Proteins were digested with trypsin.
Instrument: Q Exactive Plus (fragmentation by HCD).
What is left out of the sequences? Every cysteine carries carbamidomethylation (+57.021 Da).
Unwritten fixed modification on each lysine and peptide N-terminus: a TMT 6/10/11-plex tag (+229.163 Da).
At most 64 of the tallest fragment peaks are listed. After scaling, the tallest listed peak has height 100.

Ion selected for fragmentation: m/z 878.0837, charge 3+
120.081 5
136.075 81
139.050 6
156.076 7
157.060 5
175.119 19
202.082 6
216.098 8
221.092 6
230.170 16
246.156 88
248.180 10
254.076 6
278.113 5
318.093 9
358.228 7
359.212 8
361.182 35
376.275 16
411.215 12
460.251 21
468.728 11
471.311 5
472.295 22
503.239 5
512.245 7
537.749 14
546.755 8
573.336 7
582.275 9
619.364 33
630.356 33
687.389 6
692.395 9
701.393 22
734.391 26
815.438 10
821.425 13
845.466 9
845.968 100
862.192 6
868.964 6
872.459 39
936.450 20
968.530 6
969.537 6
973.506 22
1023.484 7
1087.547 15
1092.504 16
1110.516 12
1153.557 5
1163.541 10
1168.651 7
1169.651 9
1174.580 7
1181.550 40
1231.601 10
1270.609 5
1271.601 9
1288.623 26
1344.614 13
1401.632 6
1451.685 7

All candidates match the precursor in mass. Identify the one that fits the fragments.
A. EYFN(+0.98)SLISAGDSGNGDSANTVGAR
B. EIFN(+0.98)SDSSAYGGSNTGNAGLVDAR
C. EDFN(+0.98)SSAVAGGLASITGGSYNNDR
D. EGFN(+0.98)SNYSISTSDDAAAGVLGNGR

EIFN(+0.98)SDSSAYGGSNTGNAGLVDAR, choice B. The b and y ions that match come to 3 for A, 26 for B, 2 for C and 2 for D.

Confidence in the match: confident, 99%
Assignments: 120.081 is imm F | 136.075 is imm Y | 175.119 is y1+ | 202.082 is int SN | 216.098 is int NT | 221.092 is int YG | 230.170 is intact tag | 246.156 is y2+ | 278.113 is int YGG | 318.093 is int N(+0.98)SD | 359.212 is b1+ | 361.182 is y3+ | 460.251 is y4+ | 472.295 is b2+ | 573.336 is y5+ | 619.364 is b3+ | 630.356 is y6+ | 701.393 is y7+ | 734.391 is b4+ | 815.438 is y8+ | 821.425 is b5+ | 872.459 is y9+ | 936.450 is b6+ | 973.506 is y10+ | 1023.484 is b7+ | 1087.547 is y11+ | 1092.504 is b8-H2O+ | 1110.516 is b8+ | 1153.557 is a9+ | 1163.541 is b9-H2O+ | 1174.580 is y12+ | 1181.550 is b9+ | 1231.601 is y13+ | 1270.609 is y14-H2O+ | 1271.601 is y14-NH3+ | 1288.623 is y14+ | 1344.614 is b10+ | 1401.632 is b11+ | 1451.685 is y15+